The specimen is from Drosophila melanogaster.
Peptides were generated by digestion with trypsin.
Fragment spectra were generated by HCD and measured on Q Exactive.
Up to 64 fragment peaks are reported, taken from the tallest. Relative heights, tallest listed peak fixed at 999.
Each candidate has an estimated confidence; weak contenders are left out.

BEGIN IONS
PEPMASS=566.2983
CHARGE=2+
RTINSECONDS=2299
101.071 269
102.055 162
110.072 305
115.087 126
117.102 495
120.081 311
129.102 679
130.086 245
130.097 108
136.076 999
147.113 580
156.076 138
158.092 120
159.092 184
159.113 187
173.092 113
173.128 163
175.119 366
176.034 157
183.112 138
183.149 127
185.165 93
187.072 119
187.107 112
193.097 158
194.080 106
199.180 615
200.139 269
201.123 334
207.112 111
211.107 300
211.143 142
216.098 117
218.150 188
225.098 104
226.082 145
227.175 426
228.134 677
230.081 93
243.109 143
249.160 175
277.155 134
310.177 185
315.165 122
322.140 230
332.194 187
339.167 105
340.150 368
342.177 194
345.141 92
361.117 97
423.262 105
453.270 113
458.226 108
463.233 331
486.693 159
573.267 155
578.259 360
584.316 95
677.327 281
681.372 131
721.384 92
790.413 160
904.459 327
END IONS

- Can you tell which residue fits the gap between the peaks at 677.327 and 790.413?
  Peak-to-peak difference 113.086; matches leucine or isoleucine (L/I), residue mass 113.084.

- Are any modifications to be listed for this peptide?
  Negative.

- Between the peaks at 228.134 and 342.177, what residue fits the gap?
  The spacing of 114.043 matches asparagine (N), whose residue mass is 114.043.

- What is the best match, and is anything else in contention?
  * VQNLVDMNAK	fairly high

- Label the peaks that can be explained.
  101.071 → Imm-Q
129.102 → y1-H2O
130.086 → y1-NH3
147.113 → y1
200.139 → a2
201.123 → y2-NH3
211.107 → b2-NH3
218.150 → y2
228.134 → b2
315.165 → y3-NH3
332.194 → y3
339.167 → y6(2+)
342.177 → b3
361.117 → int(DMN)
463.233 → y4
578.259 → y5
677.327 → y6
790.413 → y7
904.459 → y8

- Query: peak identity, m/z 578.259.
  The peak at m/z 578.259 is y5: the last 5 residues (DMNAK), charge 1+.

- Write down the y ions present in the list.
  y1, y2, y3, y4, y5, y6, y7 and y8.

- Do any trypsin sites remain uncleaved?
  There are none.